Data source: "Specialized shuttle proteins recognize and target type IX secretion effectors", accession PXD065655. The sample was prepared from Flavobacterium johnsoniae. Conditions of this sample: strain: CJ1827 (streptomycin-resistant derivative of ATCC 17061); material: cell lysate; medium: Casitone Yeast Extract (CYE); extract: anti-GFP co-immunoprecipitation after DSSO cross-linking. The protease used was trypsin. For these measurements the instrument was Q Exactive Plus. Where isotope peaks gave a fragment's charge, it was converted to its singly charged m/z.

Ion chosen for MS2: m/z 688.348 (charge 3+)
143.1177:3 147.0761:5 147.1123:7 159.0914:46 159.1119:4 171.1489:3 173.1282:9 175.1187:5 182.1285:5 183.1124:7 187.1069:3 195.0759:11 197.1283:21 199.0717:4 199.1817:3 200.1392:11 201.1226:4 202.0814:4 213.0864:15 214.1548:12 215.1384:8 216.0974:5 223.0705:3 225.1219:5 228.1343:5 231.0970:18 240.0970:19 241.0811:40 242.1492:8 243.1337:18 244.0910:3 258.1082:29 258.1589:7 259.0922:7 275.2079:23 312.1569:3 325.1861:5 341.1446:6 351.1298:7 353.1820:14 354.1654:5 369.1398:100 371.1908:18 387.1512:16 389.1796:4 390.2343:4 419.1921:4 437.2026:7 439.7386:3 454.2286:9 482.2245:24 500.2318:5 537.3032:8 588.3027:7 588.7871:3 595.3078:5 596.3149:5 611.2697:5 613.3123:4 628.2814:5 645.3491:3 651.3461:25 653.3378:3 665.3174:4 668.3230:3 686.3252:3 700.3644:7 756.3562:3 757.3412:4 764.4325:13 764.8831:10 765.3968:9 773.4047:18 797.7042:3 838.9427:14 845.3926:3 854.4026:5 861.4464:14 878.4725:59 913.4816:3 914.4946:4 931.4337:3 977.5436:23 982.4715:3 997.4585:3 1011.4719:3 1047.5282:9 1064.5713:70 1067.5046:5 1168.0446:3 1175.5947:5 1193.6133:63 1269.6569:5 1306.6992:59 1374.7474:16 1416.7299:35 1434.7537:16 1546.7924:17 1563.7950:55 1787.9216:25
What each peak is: {"147.1123": "y1", "275.2079": "y2", "390.2343": "y3", "537.3032": "y4", "651.3461": "y5", "764.4325": "y6", "878.4725": "y7", "439.7386": "y7(2+)", "977.5436": "y8", "1064.5713": "y9", "1193.6133": "y10", "1306.6992": "y11", "1434.7537": "y12", "1563.7950": "y13", "838.9427": "y14(2+)", "259.0922": "b2", "387.1512": "b3", "500.2318": "b4", "757.3412": "b6", "187.1069": "y3-17(2+)", "861.4464": "y7-17", "1175.5947": "y10-18", "588.3027": "y10-18(2+)", "773.4047": "y13-18(2+)", "1787.9216": "y15-17", "241.0811": "b2-18", "369.1398": "b3-18", "482.2245": "b4-18", "611.2697": "b5-18", "231.0970": "a2", "200.1392": "int(NL-28)", "214.1548": "int(QI-28)", "215.1384": "int(IE-28)", "225.1219": "int(IE-18)", "228.1343": "int(NL)", "240.0970": "int(EQ-18)", "242.1492": "int(QI)", "243.1337": "int(IE)", "258.1082": "int(EQ)", "353.1820": "int(EQI-18)", "371.1908": "int(EQI)"}
First choice: EEQIEQLESVNLNFDKK
Confidence: near certain
Other candidates: none
PTMs: none; Elemental formula: C89H143N23O33; Calculated mass: 2062.0219 Da; Share of listed intensity explained: 69%; Backbone bonds with an ion: 15 of 16; From protein: Polysaccharide export protein (Fjoh_0353, A5FN31); Protein positions: 639-655